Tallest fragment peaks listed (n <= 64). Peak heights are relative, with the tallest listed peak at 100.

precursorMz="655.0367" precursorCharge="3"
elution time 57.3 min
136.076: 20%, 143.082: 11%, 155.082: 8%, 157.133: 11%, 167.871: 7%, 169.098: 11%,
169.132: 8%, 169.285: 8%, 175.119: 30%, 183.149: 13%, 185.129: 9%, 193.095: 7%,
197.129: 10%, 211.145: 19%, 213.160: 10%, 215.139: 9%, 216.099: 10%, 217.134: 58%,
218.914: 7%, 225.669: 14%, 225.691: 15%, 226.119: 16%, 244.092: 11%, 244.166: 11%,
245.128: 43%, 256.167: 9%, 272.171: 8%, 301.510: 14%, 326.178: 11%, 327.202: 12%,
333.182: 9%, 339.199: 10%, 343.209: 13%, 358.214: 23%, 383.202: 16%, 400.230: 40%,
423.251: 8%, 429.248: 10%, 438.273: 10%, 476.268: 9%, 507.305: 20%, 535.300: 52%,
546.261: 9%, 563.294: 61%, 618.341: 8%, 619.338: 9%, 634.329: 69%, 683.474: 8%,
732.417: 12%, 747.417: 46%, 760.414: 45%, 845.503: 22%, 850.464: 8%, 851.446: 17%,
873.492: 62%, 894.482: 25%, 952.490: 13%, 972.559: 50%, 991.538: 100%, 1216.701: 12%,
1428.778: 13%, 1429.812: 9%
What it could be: {"AALAAHPQIVPFLAYGPAR": 0.99}
PTMs: none
Calculated monoisotopic mass: 1962.0840 Da
Precursor error: +2.2 ppm
Share of listed intensity explained: 79%
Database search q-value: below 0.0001
Residues the ladder does not order: A5-H6, P7-Q8, P17-A18
Peak assignments:
136.08,Y immonium
143.08,b2+
155.08,int(GP)
157.13,int(AL-CO)
169.10,int(PA)
169.13,int(VP-CO)
175.12,y1+
185.13,int(AL)
197.13,int(VP)
213.16,int(IV)
217.13,int(PF-CO)
226.12,int(PQ)
245.13,int(PF)
256.17,b3+
326.18,y3-NH3+
327.20,b4+
343.21,y3+
358.21,int(PFL)
383.20,y4-NH3+
400.23,y4+
429.25,int(PFLA)
438.27,int(PQIV)
507.31,a6+
535.30,b6+
546.26,y5-NH3+
563.29,y5+
634.33,y6+
732.42,a8+
747.42,y7+
760.41,b8+
845.50,a9+
850.46,b17-H2O++
873.49,b9+
894.48,y8+
972.56,b10+
991.54,y9+
1216.70,b12+

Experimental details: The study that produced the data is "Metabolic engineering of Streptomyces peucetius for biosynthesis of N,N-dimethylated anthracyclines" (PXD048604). Source organism: Streptomyces peucetius subsp. caesius. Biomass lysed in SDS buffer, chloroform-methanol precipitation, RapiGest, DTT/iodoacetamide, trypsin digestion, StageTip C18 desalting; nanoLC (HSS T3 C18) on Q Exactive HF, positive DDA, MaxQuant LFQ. Digestion: trypsin. Data were collected with HCD fragmentation on Q Exactive HF.